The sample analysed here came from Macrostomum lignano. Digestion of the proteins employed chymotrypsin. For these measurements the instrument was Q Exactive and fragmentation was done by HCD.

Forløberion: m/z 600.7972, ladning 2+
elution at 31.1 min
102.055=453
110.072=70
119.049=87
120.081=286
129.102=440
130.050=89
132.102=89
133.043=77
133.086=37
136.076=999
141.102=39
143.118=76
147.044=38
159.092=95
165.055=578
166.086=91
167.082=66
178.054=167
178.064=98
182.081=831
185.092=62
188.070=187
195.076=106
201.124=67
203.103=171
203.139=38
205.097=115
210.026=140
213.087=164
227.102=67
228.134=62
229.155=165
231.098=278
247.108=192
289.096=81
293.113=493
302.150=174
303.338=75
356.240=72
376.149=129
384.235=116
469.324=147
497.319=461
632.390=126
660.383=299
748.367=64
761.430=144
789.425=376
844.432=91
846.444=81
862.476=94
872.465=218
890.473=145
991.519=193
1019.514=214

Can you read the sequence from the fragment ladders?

The precursor m/z of 600.7972 at charge 2+ translates to a neutral mass of 1199.580 Da.

Reading the b ions from the N-terminus, with a proton (1.007) as the start:
b? 384.235: +383.228 = an open gap
b? 497.319: +113.084 = L/I
b? 660.383: +163.064 = Y
b? 789.425: +129.042 = E
b? 890.473: +101.048 = T
b? 1019.514: +129.041 = E
Gap between the last b ion and the whole peptide (MH+, less water): 163.06 = Y

Putting the steps together: <gap 383.228>LYETEY. This is not a full sequence. Read L as L or I.

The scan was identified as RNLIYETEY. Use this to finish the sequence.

Gap 383.228 -> RNL (383.228)
The whole peptide comes to 1199.582 Da, against 1199.580 measured.

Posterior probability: 99%
Fragment annotation: 102.055: E immonium, 136.076: Y immonium, 182.081: y1, 203.103: int ET-CO, 213.087: int ET-H2O, 228.134: int NL, 231.098: int ET, 293.113: y2-H2O, 356.240: a3, 384.235: b3, 469.324: a4, 497.319: b4, 632.390: a5, 660.383: b5, 761.430: a6, 789.425: b6, 862.476: a7, 872.465: b7-H2O, 890.473: b7, 991.519: a8, 1019.514: b8